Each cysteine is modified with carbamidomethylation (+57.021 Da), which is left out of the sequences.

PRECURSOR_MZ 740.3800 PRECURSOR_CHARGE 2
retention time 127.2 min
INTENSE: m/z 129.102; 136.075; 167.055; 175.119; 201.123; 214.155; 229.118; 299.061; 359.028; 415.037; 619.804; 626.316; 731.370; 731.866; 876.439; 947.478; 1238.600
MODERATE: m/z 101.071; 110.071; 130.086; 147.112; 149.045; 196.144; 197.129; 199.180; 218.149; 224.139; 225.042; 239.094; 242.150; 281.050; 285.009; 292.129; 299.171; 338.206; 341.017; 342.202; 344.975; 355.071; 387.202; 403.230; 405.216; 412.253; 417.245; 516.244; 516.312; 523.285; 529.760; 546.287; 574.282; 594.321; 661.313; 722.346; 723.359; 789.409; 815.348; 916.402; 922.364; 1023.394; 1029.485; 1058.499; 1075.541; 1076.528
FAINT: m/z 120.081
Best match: QLYQASKDELER - 0.90
Mods: none
Chemical formula: C63H102N18O23
Monoisotopic mass: 1478.7365 Da
Mass error: +6.0 ppm
Share of listed intensity explained: 43%
Species: Homo sapiens
Residues the ladder does not order: Q1-L2, L10-E11
Peak annotations: 101.071 [a1]; 136.075 [immonium Y]; 175.119 [y1]; 214.155 [a2]; 224.139 [b2-H2O]; 242.150 [b2]; 292.129 [internal YQ]; 387.202 [b3-H2O]; 405.216 [b3]; 417.245 [y3]; 516.244 [b4-NH3]; 529.760 [y9-NH3²⁺]; 546.287 [y4]; 619.804 [y10²⁺]; 661.313 [y5]; 731.370 [prec-H2O²⁺]; 731.866 [prec-NH3²⁺]; 789.409 [y6]; 876.439 [y7]; 947.478 [y8]; 1075.541 [y9]; 1238.600 [y10]

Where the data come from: Sample source (organism): Homo sapiens. The digestion used trypsin. Precursors were fragmented using HCD.